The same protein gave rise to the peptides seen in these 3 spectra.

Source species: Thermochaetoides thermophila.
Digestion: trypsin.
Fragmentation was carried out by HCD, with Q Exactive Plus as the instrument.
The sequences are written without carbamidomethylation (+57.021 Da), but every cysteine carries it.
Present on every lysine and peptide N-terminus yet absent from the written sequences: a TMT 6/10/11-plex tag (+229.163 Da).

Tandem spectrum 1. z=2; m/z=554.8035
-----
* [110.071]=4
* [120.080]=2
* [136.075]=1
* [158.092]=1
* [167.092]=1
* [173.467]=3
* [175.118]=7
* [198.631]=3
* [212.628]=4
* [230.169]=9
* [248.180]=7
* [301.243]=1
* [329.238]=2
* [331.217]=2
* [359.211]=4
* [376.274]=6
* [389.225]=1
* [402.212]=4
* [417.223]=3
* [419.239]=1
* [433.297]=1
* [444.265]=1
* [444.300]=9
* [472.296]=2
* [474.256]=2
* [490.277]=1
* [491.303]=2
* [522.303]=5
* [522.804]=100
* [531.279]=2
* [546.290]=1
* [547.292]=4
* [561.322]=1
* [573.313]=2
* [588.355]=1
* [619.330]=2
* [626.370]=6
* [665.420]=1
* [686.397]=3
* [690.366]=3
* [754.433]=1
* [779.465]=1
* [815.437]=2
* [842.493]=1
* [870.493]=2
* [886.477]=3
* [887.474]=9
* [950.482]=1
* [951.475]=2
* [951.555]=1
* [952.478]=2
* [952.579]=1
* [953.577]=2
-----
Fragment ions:
120.08  imm F
158.09  y1-17
175.12  y1
230.17  tag ion
331.22  a1
359.21  b1
402.21  y3-17
419.24  y3
444.30  a2
472.30  b2
490.28  y4
522.80  precursor-64^2+
546.29  precursor-17^2+
573.31  y5-64
619.33  b3
626.37  b4-64
686.40  y6-64
690.37  b4
870.49  b6-64
Assignment: EIM(+15.99)APFR
Reliability: 0.99

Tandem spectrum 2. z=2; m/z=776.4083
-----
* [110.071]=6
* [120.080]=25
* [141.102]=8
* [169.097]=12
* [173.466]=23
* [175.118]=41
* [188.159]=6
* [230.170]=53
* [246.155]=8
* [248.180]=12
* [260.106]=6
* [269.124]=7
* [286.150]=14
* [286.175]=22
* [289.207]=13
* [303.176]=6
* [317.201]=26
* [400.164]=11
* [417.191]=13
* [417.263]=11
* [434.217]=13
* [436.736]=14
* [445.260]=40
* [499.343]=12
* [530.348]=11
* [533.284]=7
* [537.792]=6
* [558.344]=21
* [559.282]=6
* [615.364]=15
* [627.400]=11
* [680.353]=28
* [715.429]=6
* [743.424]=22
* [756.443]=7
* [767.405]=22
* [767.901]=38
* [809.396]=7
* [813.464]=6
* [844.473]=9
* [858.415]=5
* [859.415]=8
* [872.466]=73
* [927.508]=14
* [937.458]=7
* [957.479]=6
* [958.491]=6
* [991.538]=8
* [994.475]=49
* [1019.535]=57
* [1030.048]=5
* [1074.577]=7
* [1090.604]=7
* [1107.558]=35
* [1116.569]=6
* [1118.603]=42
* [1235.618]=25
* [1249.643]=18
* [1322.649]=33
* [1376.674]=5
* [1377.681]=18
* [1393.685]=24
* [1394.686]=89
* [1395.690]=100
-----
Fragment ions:
120.08  imm F
175.12  y1
230.17  tag ion
260.11  internal MQ
286.15  y2-17
289.21  a1
303.18  y2
317.20  b1
417.19  y3-17
417.26  a2
434.22  y3
445.26  b2
530.35  a3
533.28  y4
558.34  b3
615.36  b4
680.35  y5
715.43  a5
743.42  b5
767.41  precursor-18^2+
767.90  precursor-17^2+
809.40  y6
844.47  a6
872.47  b6
937.46  y7
991.54  a7
994.48  y8
1019.54  b7
1090.60  a8
1107.56  y9
1118.60  b8
1235.62  y10
1249.64  b9
Assignment: SQLGQEFVMQR
Reliability: 0.99

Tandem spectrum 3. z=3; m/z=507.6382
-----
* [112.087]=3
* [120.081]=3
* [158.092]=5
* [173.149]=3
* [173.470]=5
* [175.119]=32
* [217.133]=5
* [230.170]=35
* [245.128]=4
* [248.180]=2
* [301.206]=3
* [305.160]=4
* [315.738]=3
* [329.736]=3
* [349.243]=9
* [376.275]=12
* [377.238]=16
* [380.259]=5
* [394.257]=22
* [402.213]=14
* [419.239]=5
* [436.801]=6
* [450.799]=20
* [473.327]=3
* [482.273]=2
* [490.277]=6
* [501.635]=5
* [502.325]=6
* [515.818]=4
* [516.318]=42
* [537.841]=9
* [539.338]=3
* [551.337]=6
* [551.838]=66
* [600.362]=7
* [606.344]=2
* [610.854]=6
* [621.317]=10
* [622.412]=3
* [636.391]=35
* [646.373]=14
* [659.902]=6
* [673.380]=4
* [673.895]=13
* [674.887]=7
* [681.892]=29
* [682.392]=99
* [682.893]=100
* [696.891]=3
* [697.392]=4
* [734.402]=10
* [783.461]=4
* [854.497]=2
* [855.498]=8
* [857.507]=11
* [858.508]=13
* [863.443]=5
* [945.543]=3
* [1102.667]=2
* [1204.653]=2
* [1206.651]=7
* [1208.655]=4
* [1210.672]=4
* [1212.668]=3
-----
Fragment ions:
112.09  imm R-17
120.08  imm F
158.09  y1-17
175.12  y1
230.17  tag ion
301.21  b1
305.16  y2-17
329.74  b2^2+
394.26  b3^2+
402.21  y3-17
419.24  y3
450.80  b4^2+
490.28  y4
501.64  precursor-18^3+
516.32  b5^2+
551.84  b6^2+
600.36  b7^2+
610.85  y8^2+
621.32  y5
673.90  b8^2+
734.40  y6
863.44  y7
1102.67  b6
Assignment: AKEIMAPFR
Reliability: 0.99

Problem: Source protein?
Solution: Phenol 2-monooxygenase-like protein (CTHT_0053520, G0SDZ2, Chaetomium thermophilum).

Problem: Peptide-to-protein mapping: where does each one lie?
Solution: SQLGQEFVMQR (315-325), AKEIMAPFR (326-334), EIMAPFR (328-334).

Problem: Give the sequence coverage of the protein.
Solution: The protein has 683 residues and they cover 20 of them (3%).